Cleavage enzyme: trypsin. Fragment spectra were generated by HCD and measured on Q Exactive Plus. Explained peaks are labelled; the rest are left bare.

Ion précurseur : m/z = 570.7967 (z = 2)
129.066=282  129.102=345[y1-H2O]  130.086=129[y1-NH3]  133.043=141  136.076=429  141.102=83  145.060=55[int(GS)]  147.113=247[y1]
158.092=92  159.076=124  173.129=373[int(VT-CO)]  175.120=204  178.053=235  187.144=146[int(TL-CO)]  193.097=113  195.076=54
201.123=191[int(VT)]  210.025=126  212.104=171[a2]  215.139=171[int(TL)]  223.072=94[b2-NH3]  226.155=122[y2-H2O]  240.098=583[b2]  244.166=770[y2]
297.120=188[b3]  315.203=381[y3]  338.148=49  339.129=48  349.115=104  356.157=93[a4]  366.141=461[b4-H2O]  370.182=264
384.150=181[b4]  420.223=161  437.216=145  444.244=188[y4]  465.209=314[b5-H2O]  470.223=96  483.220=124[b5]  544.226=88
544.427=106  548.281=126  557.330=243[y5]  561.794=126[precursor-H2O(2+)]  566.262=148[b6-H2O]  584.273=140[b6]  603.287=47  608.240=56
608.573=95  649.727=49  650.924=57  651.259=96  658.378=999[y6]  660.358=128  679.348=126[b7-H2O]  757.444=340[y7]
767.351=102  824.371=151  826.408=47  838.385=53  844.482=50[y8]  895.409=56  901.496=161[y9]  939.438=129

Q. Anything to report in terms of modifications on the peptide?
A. Yes. Reportable: cyclisation to pyroglutamate on the N-terminus.

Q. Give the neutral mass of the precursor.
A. First m/z − 1.00728, then × 2: 1139.579 Da.

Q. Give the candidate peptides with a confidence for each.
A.
#1 [Gln->pyro-Glu]-QQGSVTLEAPK (prob. 0.99)

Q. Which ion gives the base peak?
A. At m/z 658.378: y6, corresponding to the last 6 residues (TLEAPK), charge 1+.

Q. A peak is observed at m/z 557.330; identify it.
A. m/z 557.330 is assigned as y5, that is, the last 5 residues (LEAPK), charge 1+.

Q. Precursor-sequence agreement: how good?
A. theoretical_mz=570.7984; error=-3.0 ppm.

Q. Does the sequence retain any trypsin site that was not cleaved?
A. The peptide contains none.